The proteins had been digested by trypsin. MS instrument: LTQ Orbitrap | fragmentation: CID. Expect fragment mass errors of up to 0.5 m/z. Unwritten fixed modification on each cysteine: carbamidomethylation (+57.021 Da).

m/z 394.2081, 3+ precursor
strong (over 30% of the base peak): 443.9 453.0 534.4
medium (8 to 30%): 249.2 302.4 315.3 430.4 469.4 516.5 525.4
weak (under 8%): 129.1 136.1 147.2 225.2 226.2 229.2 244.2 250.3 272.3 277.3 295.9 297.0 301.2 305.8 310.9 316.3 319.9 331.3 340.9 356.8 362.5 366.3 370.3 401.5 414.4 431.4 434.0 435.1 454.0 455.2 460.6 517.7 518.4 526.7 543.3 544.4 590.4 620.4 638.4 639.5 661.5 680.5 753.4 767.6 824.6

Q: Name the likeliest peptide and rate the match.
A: LYKGQEFAPK
Conf.: confident, 99%

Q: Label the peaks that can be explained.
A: [(453.0, "y8++"), (534.4, "y9++"), (443.9, "y8-H2O++"), (249.2, "a2"), (525.4, "y9-H2O++"), (302.4, "y8+++"), (469.4, "b8++"), (315.3, "y3"), (244.2, "y2"), (136.1, "imm. Y"), (434.0, "b7++"), (356.8, "y9+++"), (277.3, "b2"), (590.4, "b5"), (147.2, "y1")]

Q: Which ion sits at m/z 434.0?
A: The peak at m/z 434.0 is b7++: the first 7 residues (LYKGQEF), charge 2+.